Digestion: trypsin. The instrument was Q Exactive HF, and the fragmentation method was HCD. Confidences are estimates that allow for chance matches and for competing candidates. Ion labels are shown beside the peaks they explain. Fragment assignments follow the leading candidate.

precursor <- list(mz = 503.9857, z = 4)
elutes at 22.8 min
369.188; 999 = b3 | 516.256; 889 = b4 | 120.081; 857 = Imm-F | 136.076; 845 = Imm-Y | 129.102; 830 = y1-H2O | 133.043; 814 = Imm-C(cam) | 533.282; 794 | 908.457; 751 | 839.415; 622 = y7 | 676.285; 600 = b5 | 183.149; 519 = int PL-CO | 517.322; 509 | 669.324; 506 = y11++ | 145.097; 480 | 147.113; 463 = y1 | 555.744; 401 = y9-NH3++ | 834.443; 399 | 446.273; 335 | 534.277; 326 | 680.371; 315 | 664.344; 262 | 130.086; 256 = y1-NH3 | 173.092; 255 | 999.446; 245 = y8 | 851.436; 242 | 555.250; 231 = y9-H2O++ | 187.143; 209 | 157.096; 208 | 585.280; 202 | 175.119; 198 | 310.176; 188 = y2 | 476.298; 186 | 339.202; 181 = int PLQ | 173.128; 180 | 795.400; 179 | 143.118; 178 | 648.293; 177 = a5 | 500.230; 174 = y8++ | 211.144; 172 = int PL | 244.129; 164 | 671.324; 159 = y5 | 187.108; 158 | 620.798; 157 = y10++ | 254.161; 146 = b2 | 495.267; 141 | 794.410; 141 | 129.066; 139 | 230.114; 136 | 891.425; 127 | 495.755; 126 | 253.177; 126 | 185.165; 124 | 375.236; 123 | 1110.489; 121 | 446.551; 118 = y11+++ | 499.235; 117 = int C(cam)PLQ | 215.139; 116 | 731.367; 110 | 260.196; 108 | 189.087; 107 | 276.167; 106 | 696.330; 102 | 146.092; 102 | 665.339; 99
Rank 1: RPDFC(cam)PLQC(cam)PAHSHYK
Confidence: 0.99
Modified residues: carbamidomethylation on C5 and carbamidomethylation on C9
Formula: C88H129N27O24S2
Monoisotopic mass: 2011.9145 Da
Precursor mass error: -0.4 ppm
Backbone bonds with an ion: 10 of 15
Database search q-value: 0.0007
Measured neutral mass: 2011.914 Da
Stretches of unproven order: R1-P2, L7-Q8, P10-A11, H12-H14